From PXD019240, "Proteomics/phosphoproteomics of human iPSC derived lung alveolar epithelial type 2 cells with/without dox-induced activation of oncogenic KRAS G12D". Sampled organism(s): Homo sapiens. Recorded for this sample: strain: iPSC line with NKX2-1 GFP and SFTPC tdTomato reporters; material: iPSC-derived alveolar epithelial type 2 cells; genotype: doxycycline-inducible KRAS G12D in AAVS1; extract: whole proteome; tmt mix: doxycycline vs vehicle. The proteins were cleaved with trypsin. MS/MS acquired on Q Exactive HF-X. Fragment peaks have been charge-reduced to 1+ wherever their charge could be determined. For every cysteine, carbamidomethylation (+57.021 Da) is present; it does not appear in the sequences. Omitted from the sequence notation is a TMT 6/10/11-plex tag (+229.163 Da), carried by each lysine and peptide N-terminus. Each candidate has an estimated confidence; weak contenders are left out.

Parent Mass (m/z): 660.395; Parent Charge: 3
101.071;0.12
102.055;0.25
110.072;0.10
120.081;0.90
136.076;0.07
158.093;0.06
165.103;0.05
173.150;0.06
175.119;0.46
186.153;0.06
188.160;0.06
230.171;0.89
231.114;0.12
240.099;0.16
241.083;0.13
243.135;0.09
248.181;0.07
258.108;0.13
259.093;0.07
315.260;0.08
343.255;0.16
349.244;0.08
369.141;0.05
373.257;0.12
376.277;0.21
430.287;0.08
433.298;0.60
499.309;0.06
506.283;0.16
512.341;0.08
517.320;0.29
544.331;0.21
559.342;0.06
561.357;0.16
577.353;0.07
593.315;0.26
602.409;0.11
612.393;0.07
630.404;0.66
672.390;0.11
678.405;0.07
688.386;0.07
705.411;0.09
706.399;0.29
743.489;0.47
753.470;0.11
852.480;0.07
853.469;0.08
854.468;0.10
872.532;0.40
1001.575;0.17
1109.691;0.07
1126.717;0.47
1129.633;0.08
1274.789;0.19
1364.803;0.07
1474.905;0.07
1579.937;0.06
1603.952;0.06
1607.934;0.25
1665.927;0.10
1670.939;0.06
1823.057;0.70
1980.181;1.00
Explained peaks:
  175.119 y1 +R
  373.257 y3 +VV
  1126.717 y8
  506.283 b2 +FE
  593.315 b3 +S
  706.399 b4 +L
  853.469 b5 +F
  1364.803 b8 +PGK
  158.093 y1-NH3
  1109.691 y8-NH3
  688.386 b4-H2O
  349.244 a1
  678.405 a4
  512.341 int PGK
  102.055 imm(E)
  120.081 imm(F)
  230.171 tag ion
Match: FESLFPGKLEVVR
P(correct): 99%
Lower-ranked matches: none close
Formula: C88[13C]8H153N19[15N]2O23 | Matched intensity: 35% | Bond coverage: 7 of 12 | Protein: Protein flightless-1 homolog (FLII, Q13045) | Protein positions: 1008-1020 | Protein's organism: Homo sapiens | Measured neutral mass: 1978.163 Da | Order not shown by the fragments: F1-E2, P6-K8, L9-E10